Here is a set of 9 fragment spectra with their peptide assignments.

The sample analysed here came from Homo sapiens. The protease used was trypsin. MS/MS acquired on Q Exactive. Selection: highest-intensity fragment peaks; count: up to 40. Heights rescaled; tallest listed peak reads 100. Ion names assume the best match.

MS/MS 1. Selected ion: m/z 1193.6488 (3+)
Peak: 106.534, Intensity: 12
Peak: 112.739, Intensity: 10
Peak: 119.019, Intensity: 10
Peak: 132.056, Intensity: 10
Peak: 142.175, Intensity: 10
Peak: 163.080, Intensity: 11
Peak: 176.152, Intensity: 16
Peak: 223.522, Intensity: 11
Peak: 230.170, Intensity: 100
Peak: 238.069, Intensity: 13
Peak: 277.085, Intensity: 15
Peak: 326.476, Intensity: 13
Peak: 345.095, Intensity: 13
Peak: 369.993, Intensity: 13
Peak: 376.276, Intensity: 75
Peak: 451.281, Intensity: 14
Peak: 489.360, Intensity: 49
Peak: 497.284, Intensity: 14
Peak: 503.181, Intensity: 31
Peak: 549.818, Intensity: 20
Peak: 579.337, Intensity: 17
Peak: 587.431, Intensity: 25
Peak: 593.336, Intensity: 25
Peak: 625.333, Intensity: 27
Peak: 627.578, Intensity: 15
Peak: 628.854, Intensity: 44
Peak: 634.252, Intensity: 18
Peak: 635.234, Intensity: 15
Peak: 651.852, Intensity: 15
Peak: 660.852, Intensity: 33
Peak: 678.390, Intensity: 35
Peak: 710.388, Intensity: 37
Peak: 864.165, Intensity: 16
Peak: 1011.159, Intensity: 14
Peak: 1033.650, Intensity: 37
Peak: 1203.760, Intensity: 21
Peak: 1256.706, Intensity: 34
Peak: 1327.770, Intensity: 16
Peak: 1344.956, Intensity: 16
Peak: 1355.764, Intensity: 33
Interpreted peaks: y1+ +K[+229.1629] 376.276 | y2+ +I 489.360 | y8+ 1033.650 | y10+ +AV 1203.760 | b1+ +[+229.1629]-K[+229.1629] 587.431 | b4++ +GEQ 451.281 | b7++ +M[+15.9949]NS 625.333 | b8++ +A 660.852 | b9++ +V 710.388 | b8-CH4SO+ 1256.706 | b8-H2O++ 651.852 | b9-CH4SO+ 1355.764 | internal-PEM[+15.9949]E 503.181 | tag ion 230.170
Peptide matches:
1. [+229.1629]-K[+229.1629]GEQM[+15.9949]NSAVLPEM[+15.9949]ENQVAVSSLSAVIK[+229.1629]: good, 90%

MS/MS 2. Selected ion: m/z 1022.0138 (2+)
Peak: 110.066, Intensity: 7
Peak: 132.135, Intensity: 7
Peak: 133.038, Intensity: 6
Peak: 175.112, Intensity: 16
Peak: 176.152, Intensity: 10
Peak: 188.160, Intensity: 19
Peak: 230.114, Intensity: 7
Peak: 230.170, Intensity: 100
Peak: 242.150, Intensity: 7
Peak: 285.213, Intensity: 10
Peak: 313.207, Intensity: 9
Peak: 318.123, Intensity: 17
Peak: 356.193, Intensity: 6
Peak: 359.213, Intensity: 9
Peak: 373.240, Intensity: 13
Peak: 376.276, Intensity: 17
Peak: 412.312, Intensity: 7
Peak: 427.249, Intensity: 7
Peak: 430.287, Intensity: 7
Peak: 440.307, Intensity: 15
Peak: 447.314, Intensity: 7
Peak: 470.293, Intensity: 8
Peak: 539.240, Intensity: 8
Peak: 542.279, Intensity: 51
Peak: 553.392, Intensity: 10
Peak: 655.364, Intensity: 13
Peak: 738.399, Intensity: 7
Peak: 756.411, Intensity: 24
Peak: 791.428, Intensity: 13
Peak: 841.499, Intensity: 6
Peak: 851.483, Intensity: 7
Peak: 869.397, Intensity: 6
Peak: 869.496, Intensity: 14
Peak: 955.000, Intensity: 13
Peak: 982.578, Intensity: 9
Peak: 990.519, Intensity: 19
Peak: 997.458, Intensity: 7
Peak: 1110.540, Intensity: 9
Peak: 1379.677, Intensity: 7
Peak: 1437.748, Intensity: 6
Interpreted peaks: y4+ 539.240 | y7+ +TTQ 869.397 | y8+ +Q 997.458 | y9+ +I 1110.540 | y12+ +LTI 1437.748 | y2-NH3+ 318.123 | b2-CH4SO+ 427.249 | b3-CH4SO+ 542.279 | b4-CH4SO+ 655.364 | b5-CH4SO+ 756.411 | b6-CH4SO+ 869.496 | b7-CH4SO+ 982.578 | tag ion 230.170
Peptide matches:
1. [+229.1629]-M[+15.9949]NDLTIIQTTQGFC[+57.0215]R: good, 90%

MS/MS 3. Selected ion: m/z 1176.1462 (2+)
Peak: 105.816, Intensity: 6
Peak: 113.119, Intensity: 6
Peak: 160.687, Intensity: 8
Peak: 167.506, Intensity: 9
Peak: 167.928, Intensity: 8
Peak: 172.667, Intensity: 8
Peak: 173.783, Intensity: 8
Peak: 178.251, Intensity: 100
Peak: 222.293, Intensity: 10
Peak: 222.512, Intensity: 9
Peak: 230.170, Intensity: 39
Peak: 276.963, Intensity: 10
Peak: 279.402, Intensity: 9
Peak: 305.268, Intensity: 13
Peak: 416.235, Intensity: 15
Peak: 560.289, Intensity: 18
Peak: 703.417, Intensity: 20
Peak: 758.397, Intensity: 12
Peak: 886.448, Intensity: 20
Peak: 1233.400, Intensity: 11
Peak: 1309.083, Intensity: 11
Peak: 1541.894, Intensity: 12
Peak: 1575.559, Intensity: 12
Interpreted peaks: y4+ 703.417 | b2+ +[+229.1629]-AD 416.235 | b4+ +SG 560.289 | b6+ +PT 758.397 | b7+ +Q 886.448 | tag ion 230.170
Peptide matches:
1. [+229.1629]-ADSGPTQPPLSLSPAPETK[+229.1629]: good, 90%

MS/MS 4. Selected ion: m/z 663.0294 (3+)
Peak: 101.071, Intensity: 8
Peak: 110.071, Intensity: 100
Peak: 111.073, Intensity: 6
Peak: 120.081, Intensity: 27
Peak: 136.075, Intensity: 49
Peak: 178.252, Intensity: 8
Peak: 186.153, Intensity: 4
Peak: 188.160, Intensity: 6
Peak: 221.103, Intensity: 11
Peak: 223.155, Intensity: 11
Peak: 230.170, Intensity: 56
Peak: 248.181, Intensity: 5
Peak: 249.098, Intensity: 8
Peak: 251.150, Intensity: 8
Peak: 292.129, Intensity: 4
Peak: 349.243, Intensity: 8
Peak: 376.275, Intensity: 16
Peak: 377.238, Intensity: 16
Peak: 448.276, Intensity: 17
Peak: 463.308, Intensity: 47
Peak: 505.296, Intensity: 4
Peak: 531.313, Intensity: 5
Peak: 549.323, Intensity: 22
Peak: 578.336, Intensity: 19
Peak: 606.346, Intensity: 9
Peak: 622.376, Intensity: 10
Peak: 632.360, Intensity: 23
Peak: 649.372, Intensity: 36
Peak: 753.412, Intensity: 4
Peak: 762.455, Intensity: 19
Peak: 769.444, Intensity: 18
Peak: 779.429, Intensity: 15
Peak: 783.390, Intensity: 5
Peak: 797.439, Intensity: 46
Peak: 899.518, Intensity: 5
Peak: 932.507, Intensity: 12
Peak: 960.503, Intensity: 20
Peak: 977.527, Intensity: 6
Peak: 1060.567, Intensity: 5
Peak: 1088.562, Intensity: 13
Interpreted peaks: y1+ +K[+229.1629] 376.275 | y2+ +S 463.308 | y3+ +D 578.336 | y4+ +A 649.372 | y5+ +L 762.455 | y6+ +H 899.518 | b1+ +[+229.1629]-F 377.238 | b2+ +A 448.276 | b3+ +T 549.323 | b5+ +TF 797.439 | b6+ +Y 960.503 | b7+ +Q 1088.562 | y2-H2O++ 223.155 | b3-H2O+ 531.313 | b4-H2O+ 632.360 | b5-H2O+ 779.429 | a1+ 349.243 | a5+ 769.444 | a6+ 932.507 | a7+ 1060.567 | internal-HL 251.150 | internal-YQ 292.129 | imm(Q) 101.071 | imm(H) 110.071 | imm(F) 120.081 | imm(Y) 136.075 | tag ion 230.170 | imm(H) 13C 111.073
Peptide matches:
1. [+229.1629]-FATTFYQHLADSK[+229.1629]: firm, 99%

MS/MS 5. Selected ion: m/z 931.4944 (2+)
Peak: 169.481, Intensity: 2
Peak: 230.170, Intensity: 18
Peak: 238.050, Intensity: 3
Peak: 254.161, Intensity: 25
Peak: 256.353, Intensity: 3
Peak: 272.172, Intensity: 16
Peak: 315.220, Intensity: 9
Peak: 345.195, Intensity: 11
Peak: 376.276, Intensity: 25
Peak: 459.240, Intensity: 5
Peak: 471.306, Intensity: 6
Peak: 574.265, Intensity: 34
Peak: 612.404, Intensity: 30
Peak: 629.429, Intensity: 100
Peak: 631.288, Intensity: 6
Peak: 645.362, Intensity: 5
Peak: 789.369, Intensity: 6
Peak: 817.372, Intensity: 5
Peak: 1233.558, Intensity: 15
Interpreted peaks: y1+ +K[+229.1629] 376.276 | y3+ +PR 629.429 | b1+ +[+229.1629]-D 345.195 | b2+ +N 459.240 | b3+ +D 574.265 | b4+ +G 631.288 | b5+ +W 817.372 | b9+ 1233.558 | y3-NH3+ 612.404 | a5+ 789.369 | internal-PR 254.161 | tag ion 230.170
Peptide matches:
1. [+229.1629]-DNDGWLTSDPRK[+229.1629]: firm, 99%

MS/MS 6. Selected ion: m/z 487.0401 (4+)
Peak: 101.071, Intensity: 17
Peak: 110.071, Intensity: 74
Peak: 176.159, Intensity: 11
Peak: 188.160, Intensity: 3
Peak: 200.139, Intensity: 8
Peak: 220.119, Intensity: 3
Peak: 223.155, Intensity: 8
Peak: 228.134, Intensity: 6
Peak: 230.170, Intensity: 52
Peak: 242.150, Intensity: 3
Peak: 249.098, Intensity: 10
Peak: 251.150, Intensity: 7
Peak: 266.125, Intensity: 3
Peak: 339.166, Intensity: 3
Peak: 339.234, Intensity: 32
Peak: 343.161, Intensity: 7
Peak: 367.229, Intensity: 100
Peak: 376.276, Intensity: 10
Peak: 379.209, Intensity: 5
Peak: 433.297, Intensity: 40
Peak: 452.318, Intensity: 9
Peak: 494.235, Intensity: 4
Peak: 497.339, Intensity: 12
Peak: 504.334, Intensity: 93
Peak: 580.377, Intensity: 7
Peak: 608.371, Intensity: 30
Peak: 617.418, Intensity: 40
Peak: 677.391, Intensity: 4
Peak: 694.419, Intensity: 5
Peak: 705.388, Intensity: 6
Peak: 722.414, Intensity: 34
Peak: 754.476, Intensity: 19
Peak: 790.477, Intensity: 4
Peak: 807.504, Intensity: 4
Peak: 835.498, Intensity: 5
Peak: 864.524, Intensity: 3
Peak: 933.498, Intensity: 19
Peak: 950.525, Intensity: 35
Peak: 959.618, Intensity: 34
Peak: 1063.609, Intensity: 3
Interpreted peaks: y1+ +K[+229.1629] 376.276 | y2+ +G 433.297 | y3+ +A 504.334 | y4+ +L 617.418 | y5+ +H 754.476 | b1+ +[+229.1629]-H 367.229 | b3+ +IQ 608.371 | b4+ +N 722.414 | b5+ +I 835.498 | b6+ +D 950.525 | b7+ +I 1063.609 | b4-NH3+ 705.388 | b6-NH3+ 933.498 | a1+ 339.234 | a2+ 452.318 | a3+ 580.377 | a4+ 694.419 | a5+ 807.504 | internal-NI-CO 200.139 | internal-HL-CO 223.155 | internal-NI 228.134 | internal-IQ 242.150 | internal-HL 251.150 | internal-QH 266.125 | internal-NID 343.161 | internal-IQH 379.209 | internal-DIQH 494.235 | imm(Q) 101.071 | imm(H) 110.071 | tag ion 230.170
Peptide matches:
1. [+229.1629]-HIQNIDIQHLAGK[+229.1629]: firm, 99%

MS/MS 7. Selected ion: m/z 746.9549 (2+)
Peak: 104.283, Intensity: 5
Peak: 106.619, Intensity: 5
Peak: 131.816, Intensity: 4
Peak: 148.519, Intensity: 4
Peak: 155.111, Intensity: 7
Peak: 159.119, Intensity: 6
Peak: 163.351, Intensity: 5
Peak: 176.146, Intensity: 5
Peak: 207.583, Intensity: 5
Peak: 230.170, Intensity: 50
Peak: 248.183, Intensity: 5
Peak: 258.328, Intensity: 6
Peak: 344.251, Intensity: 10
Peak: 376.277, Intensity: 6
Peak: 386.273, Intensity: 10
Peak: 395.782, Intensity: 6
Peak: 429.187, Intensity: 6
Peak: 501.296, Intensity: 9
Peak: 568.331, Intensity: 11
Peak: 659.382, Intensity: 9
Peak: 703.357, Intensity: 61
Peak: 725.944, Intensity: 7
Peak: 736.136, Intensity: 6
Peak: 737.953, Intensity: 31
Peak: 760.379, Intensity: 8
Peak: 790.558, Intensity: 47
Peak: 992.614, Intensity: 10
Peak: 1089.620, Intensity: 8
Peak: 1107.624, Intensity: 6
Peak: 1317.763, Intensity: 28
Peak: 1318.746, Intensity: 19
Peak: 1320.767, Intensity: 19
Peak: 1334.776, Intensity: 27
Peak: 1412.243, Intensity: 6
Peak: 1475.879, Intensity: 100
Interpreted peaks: y1+ +K[+229.1629] 376.277 | y3+ +GK[+229.1629] 790.558 | y5+ +SD 992.614 | y6+ +D 1107.624 | b1+ +[+229.1629]-R 386.273 | b2+ +D 501.296 | b4+ +SD 703.357 | b5+ +G 760.379 | y6-H2O+ 1089.620 | prec-H2O++ 737.953 | tag ion 230.170
Peptide matches:
1. [+229.1629]-RDSDGK[+229.1629]K[+229.1629]: good, 95%

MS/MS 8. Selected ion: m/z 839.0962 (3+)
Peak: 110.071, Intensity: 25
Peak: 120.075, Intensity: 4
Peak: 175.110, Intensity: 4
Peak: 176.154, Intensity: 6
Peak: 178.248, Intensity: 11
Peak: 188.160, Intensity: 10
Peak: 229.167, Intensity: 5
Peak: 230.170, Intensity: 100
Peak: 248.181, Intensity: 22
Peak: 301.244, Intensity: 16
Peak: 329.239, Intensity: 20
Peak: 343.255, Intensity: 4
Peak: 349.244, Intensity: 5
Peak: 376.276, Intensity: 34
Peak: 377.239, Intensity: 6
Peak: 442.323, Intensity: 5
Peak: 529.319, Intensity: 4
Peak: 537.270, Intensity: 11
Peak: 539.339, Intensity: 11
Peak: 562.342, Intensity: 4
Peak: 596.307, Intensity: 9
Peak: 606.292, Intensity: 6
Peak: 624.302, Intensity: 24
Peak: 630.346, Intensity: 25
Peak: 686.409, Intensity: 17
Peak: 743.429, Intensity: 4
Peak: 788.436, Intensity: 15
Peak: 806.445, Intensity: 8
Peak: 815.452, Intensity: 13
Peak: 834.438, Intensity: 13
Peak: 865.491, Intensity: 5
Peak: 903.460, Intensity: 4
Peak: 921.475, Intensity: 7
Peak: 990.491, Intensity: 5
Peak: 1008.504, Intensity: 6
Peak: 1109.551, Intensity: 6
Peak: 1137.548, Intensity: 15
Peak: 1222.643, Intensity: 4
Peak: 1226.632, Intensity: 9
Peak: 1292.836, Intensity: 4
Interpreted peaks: y1+ +K[+229.1629] 376.276 | y2+ +Y 539.339 | y3+ +F 686.409 | y4+ +E 815.452 | b1+ +[+229.1629]-F 377.239 | b2+ +C[+57.0215] 537.270 | b3+ +S 624.302 | b5+ +PI 834.438 | b6+ +S 921.475 | b7+ +S 1008.504 | b8+ +E 1137.548 | b3-H2O+ 606.292 | b6-H2O+ 903.460 | b7-H2O+ 990.491 | a1+ 349.244 | a3+ 596.307 | a5+ 806.445 | a8+ 1109.551 | imm(H) 110.071 | tag ion 230.170
Peptide matches:
1. [+229.1629]-FC[+57.0215]SPISSELAQNHEFYK[+229.1629]: firm, 99%

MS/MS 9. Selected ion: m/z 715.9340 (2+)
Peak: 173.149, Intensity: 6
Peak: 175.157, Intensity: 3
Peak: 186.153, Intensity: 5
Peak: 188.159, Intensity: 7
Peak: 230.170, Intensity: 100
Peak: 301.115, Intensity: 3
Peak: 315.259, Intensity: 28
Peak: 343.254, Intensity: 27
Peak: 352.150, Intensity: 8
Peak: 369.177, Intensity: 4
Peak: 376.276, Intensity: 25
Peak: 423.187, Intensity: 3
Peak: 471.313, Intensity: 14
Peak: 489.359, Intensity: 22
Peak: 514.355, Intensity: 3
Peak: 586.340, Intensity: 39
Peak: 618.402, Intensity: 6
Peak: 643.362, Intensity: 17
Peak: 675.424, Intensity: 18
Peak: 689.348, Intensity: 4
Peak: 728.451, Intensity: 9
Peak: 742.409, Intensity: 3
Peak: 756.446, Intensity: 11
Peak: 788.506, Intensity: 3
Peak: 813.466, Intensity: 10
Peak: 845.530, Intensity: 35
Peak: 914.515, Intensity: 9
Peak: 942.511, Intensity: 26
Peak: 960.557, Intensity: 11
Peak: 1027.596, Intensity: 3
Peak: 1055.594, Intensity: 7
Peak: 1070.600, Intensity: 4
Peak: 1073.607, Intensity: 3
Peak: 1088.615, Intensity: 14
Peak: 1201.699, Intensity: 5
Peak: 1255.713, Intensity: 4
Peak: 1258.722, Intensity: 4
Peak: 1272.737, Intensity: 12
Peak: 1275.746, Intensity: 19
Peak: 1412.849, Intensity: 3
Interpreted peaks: y1+ +K[+229.1629] 376.276 | y2+ +L 489.359 | y3+ +E 618.402 | y4+ +G 675.424 | y5+ +L 788.506 | y6+ +G 845.530 | y7+ +D 960.557 | y8+ +Q 1088.615 | b1+ +[+229.1629]-I 343.254 | b2+ +Q 471.313 | b3+ +D 586.340 | b4+ +G 643.362 | b5+ +L 756.446 | b6+ +G 813.466 | b7+ +E 942.511 | b8+ +L 1055.594 | y8-H2O+ 1070.600 | a1+ 315.259 | a5+ 728.451 | a7+ 914.515 | a8+ 1027.596 | internal-QDG 301.115 | tag ion 230.170
Peptide matches:
1. [+229.1629]-IQDGLGELK[+229.1629]: firm, 99%